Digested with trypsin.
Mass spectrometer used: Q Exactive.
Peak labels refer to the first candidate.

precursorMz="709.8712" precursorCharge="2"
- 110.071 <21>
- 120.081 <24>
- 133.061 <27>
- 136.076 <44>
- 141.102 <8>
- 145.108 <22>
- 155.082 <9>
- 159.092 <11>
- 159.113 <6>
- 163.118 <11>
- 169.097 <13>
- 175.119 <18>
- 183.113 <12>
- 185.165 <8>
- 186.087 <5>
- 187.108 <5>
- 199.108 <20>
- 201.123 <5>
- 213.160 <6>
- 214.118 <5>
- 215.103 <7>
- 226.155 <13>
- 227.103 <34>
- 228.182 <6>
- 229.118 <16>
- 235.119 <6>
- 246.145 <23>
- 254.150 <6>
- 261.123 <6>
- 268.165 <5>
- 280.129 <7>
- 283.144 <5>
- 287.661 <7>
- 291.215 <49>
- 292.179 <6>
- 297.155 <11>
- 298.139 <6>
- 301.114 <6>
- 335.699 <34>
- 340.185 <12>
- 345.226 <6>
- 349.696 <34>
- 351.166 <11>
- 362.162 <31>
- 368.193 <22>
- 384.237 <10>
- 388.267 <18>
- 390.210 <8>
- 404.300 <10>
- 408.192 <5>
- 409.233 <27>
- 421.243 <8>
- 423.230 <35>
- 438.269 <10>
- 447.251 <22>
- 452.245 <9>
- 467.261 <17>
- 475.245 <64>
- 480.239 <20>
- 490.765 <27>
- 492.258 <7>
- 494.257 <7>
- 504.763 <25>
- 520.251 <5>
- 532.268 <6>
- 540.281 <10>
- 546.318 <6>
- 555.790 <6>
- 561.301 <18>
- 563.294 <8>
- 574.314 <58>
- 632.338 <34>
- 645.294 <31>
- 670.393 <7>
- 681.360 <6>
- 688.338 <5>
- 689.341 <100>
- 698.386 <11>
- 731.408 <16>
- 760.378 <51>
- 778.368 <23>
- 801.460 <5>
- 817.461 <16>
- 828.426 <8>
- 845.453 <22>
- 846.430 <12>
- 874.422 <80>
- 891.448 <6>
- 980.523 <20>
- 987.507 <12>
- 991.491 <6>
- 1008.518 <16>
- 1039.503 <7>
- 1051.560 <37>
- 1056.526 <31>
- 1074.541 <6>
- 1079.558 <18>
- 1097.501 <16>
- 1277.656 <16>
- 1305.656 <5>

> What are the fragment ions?
133.06 [y1] | 145.11 [tag ion] | 229.12 [y2-NH3] | 246.15 [y2] | 301.11 [internal DAN] | 362.16 [b2] | 447.25 [a3] | 475.25 [b3] | 546.32 [a4] | 574.31 [b4] | 689.34 [b5] | 760.38 [b6] | 846.43 [a7] | 874.42 [b7] | 987.51 [b8] | 1056.53 [b9-H2O] | 1074.54 [b9]

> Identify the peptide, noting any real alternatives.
{"(itraq4)-GC(cam)IVDANLSVLN": "confident, 99%"}

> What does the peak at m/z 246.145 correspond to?
m/z 246.145 is assigned as y2, that is, the last 2 residues (LN), charge 1+.